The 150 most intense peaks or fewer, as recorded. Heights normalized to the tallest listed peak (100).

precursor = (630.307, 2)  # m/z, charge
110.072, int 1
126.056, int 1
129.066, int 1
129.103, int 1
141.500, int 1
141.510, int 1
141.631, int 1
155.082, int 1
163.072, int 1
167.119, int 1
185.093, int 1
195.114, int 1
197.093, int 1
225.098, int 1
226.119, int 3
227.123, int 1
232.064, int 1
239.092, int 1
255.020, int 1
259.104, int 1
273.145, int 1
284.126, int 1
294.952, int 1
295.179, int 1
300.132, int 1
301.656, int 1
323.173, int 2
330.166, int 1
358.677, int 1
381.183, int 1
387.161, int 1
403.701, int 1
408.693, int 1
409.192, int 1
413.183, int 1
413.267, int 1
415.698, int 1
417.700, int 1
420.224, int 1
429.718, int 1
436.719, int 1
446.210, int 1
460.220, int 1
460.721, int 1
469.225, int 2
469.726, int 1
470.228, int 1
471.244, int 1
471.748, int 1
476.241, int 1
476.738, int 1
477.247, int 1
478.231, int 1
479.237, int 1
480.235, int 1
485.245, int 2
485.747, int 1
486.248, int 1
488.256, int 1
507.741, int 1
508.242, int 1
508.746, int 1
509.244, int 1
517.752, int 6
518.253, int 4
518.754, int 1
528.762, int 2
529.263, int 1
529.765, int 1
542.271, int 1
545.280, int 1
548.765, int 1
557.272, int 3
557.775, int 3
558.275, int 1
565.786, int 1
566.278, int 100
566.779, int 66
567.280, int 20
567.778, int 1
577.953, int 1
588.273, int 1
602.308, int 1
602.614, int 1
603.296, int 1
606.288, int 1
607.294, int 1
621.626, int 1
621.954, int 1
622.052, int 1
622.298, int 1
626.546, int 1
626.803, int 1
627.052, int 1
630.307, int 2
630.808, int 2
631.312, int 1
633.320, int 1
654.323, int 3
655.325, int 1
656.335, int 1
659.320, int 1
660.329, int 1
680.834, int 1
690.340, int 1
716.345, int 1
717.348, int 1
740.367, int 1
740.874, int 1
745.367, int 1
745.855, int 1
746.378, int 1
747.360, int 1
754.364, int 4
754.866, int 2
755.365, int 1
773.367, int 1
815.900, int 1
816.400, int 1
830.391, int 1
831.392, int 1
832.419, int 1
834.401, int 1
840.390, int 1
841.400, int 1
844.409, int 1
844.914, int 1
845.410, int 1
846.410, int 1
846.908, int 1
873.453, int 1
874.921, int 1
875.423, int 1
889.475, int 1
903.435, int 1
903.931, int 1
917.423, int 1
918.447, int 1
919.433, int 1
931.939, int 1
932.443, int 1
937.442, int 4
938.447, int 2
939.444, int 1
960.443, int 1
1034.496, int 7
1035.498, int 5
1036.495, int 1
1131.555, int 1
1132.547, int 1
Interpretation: GAPPPGEPGLSHSG 90%
Elemental formula: C54H82N16O19
Calculated mass: 1258.5942 Da
Share of listed intensity explained: 85%
Cleavages seen: 9 of 13
From protein: Basal cell adhesion molecule (BCAM, P50895)
Position in protein: 586-599
Fragment matches: 566.278 y12^2; 566.779 y12^2 M+1; 567.280 y12^2 M+2; 1034.496 y11; 517.752 y11^2; 1035.498 y11 M+1; 937.442 y10; 518.253 y11^2 M+1; 557.272 y6; 226.119 b3; 654.323 y7; 938.447 y10 M+1; 469.225 y10^2; 630.307 prec^2; 630.808 prec^2 M+1; 323.173 b4; 469.726 y10^2 M+1; 478.231 internal-PPPGE; 195.114 internal-PP; 1036.495 y11 M+2; 606.288 b7; 655.325 y7 M+1; 300.132 y3; 558.275 y6 M+1; 840.390 y9; 631.312 prec^2 M+2; 387.161 y4; 110.072 immonium H; 518.754 y11^2 M+2; 479.237 internal-PPPGE M+1; 1131.555 y12; 939.444 y10 M+2; 470.228 y10^2 M+2; 227.123 b3 M+1; 460.220 y10-H2O^2; 480.235 internal-PPPGE M+2; 284.126 internal-PGE; 129.066 b2; 567.778 y12^2 M+3; 295.179 a4; 167.119 internal-PP-CO; 919.433 y10-H2O; 460.721 y10-H2O^2 M+1; 225.098 internal-SH; 656.335 y7 M+2; 420.224 b5; 607.294 b7 M+1; 155.082 internal-PG; 841.400 y9 M+1; 163.072 y2; 873.453 b10

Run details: The biological material was derived from Homo sapiens. Acquired with HCD fragmentation.